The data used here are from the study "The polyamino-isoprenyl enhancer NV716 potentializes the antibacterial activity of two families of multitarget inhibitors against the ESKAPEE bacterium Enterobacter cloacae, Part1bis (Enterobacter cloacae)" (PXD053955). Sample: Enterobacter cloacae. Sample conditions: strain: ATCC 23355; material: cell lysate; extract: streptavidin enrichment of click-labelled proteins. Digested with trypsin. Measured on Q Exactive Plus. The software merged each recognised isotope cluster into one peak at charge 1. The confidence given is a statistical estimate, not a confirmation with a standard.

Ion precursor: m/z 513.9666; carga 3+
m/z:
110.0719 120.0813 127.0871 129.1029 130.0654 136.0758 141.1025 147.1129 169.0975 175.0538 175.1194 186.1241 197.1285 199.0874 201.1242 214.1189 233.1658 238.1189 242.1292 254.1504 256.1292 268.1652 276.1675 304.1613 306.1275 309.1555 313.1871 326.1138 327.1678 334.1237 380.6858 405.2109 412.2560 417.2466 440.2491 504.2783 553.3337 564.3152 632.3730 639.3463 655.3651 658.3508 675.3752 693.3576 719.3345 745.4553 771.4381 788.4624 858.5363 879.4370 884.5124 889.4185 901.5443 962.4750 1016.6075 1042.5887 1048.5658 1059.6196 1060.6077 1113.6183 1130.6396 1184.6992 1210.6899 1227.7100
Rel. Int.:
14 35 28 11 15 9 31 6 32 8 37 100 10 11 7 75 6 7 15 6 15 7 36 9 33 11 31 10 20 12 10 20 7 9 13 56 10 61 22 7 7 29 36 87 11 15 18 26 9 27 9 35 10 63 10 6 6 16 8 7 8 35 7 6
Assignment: NVVPASALLK[Carbamyl]VETR
Conf.: 0.90
Other possibilities: -
Formula: C67H118N20O21 | Calculated mass: 1538.8780 Da | Mass error: -0.0 ppm | Matched intensity: 50% | Bonds covered: 10 of 13 | Protein match: M20 family metallo-hydrolase (HWQ14_17545, A0A7H8UIL7) | Protein's organism: Enterobacter cloacae | Order not shown by the fragments: N1-V2, P4-A5, S6-A7
Ions assigned: 141.1025 int PA-CO, 169.0975 int PA, 175.1194 y1, 186.1241 a2, 197.1285 int VP, 214.1189 b2, 238.1189 int PAS-H2O, 256.1292 int PAS, 268.1652 int VPA, 276.1675 y2, 313.1871 b3, 327.1678 int PASA, 405.2109 y3, 440.2491 int PASAL, 504.2783 y4, 553.3337 int PASALL, 639.3463 b7, 658.3508 y5-NH3, 675.3752 y5, 771.4381 y6-NH3, 788.4624 y6, 884.5124 y7-NH3, 901.5443 y7, 1042.5887 y9-NH3, 1059.6196 y9, 1113.6183 y10-NH3, 1210.6899 y11-NH3, 1227.7100 y11